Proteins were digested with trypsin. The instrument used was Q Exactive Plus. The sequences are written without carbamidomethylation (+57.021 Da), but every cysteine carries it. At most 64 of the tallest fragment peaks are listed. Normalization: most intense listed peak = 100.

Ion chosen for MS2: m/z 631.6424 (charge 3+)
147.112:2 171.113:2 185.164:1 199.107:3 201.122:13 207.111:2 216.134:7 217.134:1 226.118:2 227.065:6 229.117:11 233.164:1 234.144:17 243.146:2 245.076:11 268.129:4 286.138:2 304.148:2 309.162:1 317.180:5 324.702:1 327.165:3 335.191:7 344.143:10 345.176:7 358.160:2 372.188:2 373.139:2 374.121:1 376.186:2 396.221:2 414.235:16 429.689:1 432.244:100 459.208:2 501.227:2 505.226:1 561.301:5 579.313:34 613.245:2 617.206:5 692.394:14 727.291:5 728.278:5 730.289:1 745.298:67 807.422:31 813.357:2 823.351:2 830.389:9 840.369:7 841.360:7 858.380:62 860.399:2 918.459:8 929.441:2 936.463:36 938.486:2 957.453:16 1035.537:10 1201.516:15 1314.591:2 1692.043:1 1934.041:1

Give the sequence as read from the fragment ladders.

From precursor m/z 631.6424 and charge 3+, the neutral mass comes to 1891.905 Da.

With water plus a proton (19.018) as the starting point, the y ladder from the C-terminus reads:
y1 147.112: +128.094 = K
y2 234.144: +87.032 = S
y3 335.191: +101.047 = T
y4 432.244: +97.053 = P
y5 579.313: +147.069 = F
y6 692.394: +113.081 = L/I
y7 807.422: +115.028 = D
y8 936.463: +129.041 = E
y9 1035.537: +99.074 = V
Subtracting the last y ion from MH+: 857.38 = a gap, not read here

Series: b; read from: N-terminus; start: a proton (1.007):
b2 243.146: +242.139 = a gap that could be E + L/I, or K + N
b3 372.188: +129.042 = E
b4 501.227: +129.039 = E
b6 745.298: +244.071 = a gap that could be D + E, or M(+15.99) + P
b7 858.380: +113.082 = L/I
b8 957.453: +99.073 = V
b10 1201.516: +244.063 = a gap that could be D + E
b11 1314.591: +113.075 = L/I

Sequence with mass gaps: <gap 242.139>EE<gap 244.071>LVEDLFPTSK. Each L may be isoleucine.

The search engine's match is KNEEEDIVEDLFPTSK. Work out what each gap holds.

KN accounts for the 242.139 gap (calc. 242.138).
ED accounts for the 244.071 gap (calc. 244.070).
The whole peptide comes to 1891.905 Da, against 1891.905 measured.

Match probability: 99%
Peak labels: y1+ at 147.112, int(PT-CO) at 171.113, int(PT) at 199.107, int(DI-CO) at 201.122, y2-H2O+ at 216.134, b2-NH3+ at 226.118, int(ED-H2O) at 227.065, int(DI) at 229.117, y2+ at 234.144, b2+ at 243.146, int(ED) at 245.076, int(PTS-H2O) at 268.129, int(PTS) at 286.138, y3-H2O+ at 317.180, y3+ at 335.191, int(VED) at 344.143, int(EDI) at 358.160, b3+ at 372.188, int(EED) at 374.121, int(DLF) at 376.186, y4-H2O+ at 414.235, b7++ at 429.689, y4+ at 432.244, b4+ at 501.227, int(EDLF) at 505.226, y5-H2O+ at 561.301, y5+ at 579.313, b5-NH3+ at 613.245, y6+ at 692.394, b6-H2O+ at 727.291, b6-NH3+ at 728.278, b6+ at 745.298, y7+ at 807.422, b14++ at 830.389, b7-H2O+ at 840.369, b7-NH3+ at 841.360, b7+ at 858.380, y8-H2O+ at 918.459, y8+ at 936.463, b8+ at 957.453, y9+ at 1035.537, b10+ at 1201.516, b11+ at 1314.591